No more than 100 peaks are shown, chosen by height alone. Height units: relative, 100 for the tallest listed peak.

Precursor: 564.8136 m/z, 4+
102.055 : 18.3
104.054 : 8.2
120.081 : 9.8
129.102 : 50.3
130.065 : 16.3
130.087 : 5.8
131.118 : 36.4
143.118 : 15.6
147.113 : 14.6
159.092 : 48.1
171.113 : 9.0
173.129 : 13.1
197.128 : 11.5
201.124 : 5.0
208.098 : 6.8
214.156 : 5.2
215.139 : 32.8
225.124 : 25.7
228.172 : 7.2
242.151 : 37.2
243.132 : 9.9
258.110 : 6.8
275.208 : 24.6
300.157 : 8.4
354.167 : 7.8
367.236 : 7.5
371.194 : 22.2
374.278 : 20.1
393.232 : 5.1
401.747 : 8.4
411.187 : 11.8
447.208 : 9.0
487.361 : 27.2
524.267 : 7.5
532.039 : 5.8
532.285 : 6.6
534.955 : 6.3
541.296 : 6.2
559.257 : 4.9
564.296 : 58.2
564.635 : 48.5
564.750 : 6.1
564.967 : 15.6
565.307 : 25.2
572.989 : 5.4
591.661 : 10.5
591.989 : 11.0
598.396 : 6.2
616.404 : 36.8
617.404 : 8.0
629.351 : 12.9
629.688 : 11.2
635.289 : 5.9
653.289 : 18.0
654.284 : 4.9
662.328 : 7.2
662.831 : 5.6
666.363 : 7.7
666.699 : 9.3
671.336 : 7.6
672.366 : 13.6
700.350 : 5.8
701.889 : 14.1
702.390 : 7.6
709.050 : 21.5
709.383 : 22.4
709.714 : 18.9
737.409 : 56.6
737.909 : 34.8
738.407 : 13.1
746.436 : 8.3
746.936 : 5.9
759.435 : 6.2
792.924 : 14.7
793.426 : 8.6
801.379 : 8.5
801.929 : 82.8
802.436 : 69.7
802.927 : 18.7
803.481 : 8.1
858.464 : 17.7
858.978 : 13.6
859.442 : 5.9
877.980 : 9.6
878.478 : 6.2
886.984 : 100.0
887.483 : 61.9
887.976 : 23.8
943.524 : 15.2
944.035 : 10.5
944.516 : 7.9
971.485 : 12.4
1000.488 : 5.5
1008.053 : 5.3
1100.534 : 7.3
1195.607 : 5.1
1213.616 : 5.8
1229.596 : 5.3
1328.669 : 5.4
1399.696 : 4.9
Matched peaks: 147.113 [y1], 275.208 [y2], 374.278 [y3], 487.361 [y4], 616.404 [y5], 401.747 [y6++], 701.889 [y11++], 737.409 [y12++], 801.929 [y13++], 534.955 [y13+++], 858.464 [y14++], 886.984 [y15++], 591.661 [y15+++], 943.524 [y16++], 629.351 [y16+++], 1008.053 [y17++], 672.366 [y17+++], 242.151 [b2], 371.194 [b3], 541.296 [b5], 671.336 [b12++], 129.102 [y1-H2O], 130.087 [y1-NH3], 598.396 [y5-H2O], 393.232 [y6-NH3++], 792.924 [y13-H2O++], 877.980 [y15-H2O++], 225.124 [b2-NH3], 354.167 [b3-NH3], 524.267 [b5-NH3], 1195.607 [b11-NH3], 662.328 [b12-H2O++], 214.156 [a2], 143.118 [internal LG-CO], 171.113 [internal LG], 228.172 [internal VK], 258.110 [internal QE], 300.157 [internal ELG], 102.055 [E immonium], 159.092 [W immonium], 617.404 [y5 13C], 629.688 [y16+++ 13C], 662.831 [b12-H2O++ 13C], 702.390 [y11++ 13C], 737.909 [y12++ 13C], 738.407 [y12++ 13C2], 793.426 [y13-H2O++ 13C], 802.436 [y13++ 13C], 878.478 [y15-H2O++ 13C], 887.483 [y15++ 13C], 887.976 [y15++ 13C2]
Ranked matches: {"LQELGLEASRDELWEIVKK": "firm, 99%"}
PTMs: none | Molecular formula: C101H166N26O32 | Precursor error: +4.0 ppm | Bond coverage: 14 of 18 | From protein: 2-oxosuberate synthase, first step (aksA, Q6M0W5) | Residues: 343-361 | Order not fixed by the main ion series: L1-Q2, S9-E12

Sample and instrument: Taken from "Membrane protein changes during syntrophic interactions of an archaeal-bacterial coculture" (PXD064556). Species listed for the study: Nitratidesulfovibrio vulgaris str. Hildenborough and Methanococcus maripaludis S2. The sample: treatment: monoculture; material: whole cells; medium: CCMA medium, anaerobic, 37 °C; time: stationary phase. The proteins had been digested by trypsin. Run on Orbitrap Exploris 480, fragmented with HCD.